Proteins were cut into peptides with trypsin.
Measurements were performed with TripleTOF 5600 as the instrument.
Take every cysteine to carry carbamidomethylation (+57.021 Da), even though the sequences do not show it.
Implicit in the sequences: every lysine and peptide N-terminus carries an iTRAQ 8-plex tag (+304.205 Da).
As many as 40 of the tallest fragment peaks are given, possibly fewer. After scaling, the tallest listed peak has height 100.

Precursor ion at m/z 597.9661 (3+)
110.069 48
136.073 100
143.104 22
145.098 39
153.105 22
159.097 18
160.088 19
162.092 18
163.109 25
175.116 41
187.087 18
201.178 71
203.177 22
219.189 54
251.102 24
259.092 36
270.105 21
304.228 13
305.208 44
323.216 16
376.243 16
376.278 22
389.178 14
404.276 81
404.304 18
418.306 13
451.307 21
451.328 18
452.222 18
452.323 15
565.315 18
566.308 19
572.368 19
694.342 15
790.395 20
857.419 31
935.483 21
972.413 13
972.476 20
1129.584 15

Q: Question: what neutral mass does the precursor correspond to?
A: 1790.876 Da; that is (m/z − 1.00728) times 3.

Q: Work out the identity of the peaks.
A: 136.073 [Y immonium], 404.276 [b1], 305.208 [intact tag], 175.116 [y1], 857.419 [y6], 376.278 [a1], 935.483 [b6], 270.105 [internal-PDG], 452.222 [y3], 565.315 [y4], 694.342 [y5]

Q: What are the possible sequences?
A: VPDGFDYELYNR
Conf.: 99%

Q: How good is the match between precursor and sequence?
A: That is an error of -1.0 ppm, since the calculated m/z is 597.9667.

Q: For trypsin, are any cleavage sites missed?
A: Zero.

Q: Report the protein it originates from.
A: UDP-arabinopyranose mutase (Ahy_A04g017468, A0A445DB36), residues 51 to 62.